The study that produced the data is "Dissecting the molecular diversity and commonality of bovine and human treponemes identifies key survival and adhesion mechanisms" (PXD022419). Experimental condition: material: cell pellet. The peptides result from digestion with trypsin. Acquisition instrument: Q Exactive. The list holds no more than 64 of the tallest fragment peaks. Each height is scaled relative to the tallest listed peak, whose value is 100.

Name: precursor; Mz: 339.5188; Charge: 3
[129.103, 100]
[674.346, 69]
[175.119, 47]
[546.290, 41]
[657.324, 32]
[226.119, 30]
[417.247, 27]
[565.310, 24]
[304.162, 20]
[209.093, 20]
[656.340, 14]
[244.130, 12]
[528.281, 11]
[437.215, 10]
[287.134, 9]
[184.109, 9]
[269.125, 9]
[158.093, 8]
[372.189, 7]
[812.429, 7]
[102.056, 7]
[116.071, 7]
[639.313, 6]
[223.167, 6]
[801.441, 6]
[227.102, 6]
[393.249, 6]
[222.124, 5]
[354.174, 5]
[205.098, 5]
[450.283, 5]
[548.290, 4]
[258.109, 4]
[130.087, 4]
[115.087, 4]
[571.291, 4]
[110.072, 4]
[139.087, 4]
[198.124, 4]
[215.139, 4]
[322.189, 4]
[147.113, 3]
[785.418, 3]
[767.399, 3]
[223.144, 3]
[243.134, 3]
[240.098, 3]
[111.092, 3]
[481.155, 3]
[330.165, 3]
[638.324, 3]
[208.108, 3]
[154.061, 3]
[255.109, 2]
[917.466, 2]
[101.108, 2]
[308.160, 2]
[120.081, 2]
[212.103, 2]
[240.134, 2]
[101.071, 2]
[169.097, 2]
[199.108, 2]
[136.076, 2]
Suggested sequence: VDKQEIER, 0.99
Elemental formula: C42H73N13O16
Theoretical neutral mass: 1015.5298 Da
Backbone bonds with an ion: 6 of 7
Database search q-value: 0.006
Order not shown by the fragments: D2-K3
Peak assignments:
[129.103, 100] = none
[674.346, 69] = y5
[175.119, 47] = y1
[546.290, 41] = y4
[657.324, 32] = y5-17
[226.119, 30] = none
[417.247, 27] = y3
[565.310, 24] = none
[304.162, 20] = y2
[209.093, 20] = none
[656.340, 14] = y5-18
[244.130, 12] = internal-DK
[528.281, 11] = y4-18
[437.215, 10] = none
[287.134, 9] = y2-17
[184.109, 9] = none
[269.125, 9] = none
[158.093, 8] = y1-17
[372.189, 7] = internal-DKQ
[812.429, 7] = none
[102.056, 7] = imm E
[116.071, 7] = none
[639.313, 6] = none
[223.167, 6] = none
[801.441, 6] = none
[227.102, 6] = none
[393.249, 6] = none
[222.124, 5] = none
[354.174, 5] = none
[205.098, 5] = none
[450.283, 5] = none
[548.290, 4] = none
[258.109, 4] = internal-QE
[130.087, 4] = none
[115.087, 4] = none
[571.291, 4] = none
[110.072, 4] = none
[139.087, 4] = none
[198.124, 4] = none
[215.139, 4] = internal-EI-28
[322.189, 4] = none
[147.113, 3] = none
[785.418, 3] = y6-17
[767.399, 3] = none
[223.144, 3] = none
[243.134, 3] = internal-EI
[240.098, 3] = internal-QE-18
[111.092, 3] = none
[481.155, 3] = none
[330.165, 3] = none
[638.324, 3] = none
[208.108, 3] = none
[154.061, 3] = none
[255.109, 2] = none
[917.466, 2] = y7
[101.108, 2] = imm K
[308.160, 2] = none
[120.081, 2] = none
[212.103, 2] = none
[240.134, 2] = none
[101.071, 2] = imm Q
[169.097, 2] = none
[199.108, 2] = none
[136.076, 2] = none